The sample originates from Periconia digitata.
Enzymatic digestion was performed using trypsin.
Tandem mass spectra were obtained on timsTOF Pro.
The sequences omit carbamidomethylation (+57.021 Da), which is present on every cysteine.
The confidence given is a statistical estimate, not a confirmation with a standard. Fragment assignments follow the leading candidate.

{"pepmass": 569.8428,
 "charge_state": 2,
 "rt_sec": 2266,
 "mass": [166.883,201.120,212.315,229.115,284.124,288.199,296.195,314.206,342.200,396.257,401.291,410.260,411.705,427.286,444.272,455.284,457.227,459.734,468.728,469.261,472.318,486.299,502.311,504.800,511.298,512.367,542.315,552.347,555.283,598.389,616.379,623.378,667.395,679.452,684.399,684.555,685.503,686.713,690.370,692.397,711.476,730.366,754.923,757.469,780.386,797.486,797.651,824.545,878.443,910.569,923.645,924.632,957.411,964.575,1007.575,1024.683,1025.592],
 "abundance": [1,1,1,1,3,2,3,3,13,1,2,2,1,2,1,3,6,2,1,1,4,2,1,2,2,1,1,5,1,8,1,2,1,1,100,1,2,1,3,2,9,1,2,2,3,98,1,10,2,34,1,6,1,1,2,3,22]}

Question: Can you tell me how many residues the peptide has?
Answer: It has 10 residues.

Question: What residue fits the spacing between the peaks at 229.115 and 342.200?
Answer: Here the gap is 113.085, a match for leucine or isoleucine (L/I) with its residue mass of 113.084.

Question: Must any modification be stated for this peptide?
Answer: Nope.

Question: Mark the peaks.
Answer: y2 +LR = 288.20, y3 +L = 401.29, y4 +A = 472.32, y6 +DP = 684.40, y7 +L = 797.49, y8 +I = 910.57, y9 +D = 1025.59, b2 +LD = 229.12, b3 +I = 342.20, b4 +L = 455.28, b9 = 964.58, y5-NH3 = 552.35, y9-H2O = 1007.58, a2 = 201.12, a3 = 314.21, a4 = 427.29, int DPA = 284.12, int DILD = 457.23

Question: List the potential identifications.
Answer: LDILDPALLR
Est. probability: 0.99